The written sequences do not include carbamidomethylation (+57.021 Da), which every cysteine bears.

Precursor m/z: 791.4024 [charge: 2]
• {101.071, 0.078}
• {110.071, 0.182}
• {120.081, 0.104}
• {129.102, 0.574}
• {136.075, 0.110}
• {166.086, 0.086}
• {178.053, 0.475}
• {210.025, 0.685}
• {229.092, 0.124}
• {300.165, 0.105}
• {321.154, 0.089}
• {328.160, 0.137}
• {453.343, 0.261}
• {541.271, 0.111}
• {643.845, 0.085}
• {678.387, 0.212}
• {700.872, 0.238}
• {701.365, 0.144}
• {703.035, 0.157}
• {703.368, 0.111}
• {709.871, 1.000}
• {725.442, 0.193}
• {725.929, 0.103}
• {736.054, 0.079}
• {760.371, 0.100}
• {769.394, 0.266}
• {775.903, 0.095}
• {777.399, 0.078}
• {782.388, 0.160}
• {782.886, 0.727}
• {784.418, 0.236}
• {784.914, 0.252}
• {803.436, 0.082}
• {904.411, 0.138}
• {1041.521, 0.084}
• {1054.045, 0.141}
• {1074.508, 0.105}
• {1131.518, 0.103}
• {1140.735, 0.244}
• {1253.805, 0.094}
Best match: RGTPEAYEGLGIRY [90%]
Formula: C70H108N20O22; Precursor error: -2.8 ppm; Intensity explained: 25%; Cleavages seen: 5 of 13; Source protein: Dual specificity protein phosphatase 26 (DUSP26, Q9BV47); Residues: 100-113; Protein's organism: Homo sapiens; Precursor neutral mass: 1580.790 Da; Residues whose order the peaks leave open: R1-E5, A6-E8, G9-L10, I12-R13
Peak annotations: 678.387 -> y6+, 1041.521 -> y9+, 541.271 -> b5+, 904.411 -> b8+, 1074.508 -> b10+, 1131.518 -> b11+, 700.872 -> b13++, 321.154 -> y2-NH3+, 782.388 -> parent-H2O++, 782.886 -> parent-NH3++, 136.075 -> imm(Y)

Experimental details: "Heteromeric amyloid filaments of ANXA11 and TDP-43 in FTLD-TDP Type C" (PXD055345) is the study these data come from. organism=Homo sapiens. The proteins had been digested by chymotrypsin. Precursors were fragmented using HCD; instrument: Q Exactive Plus.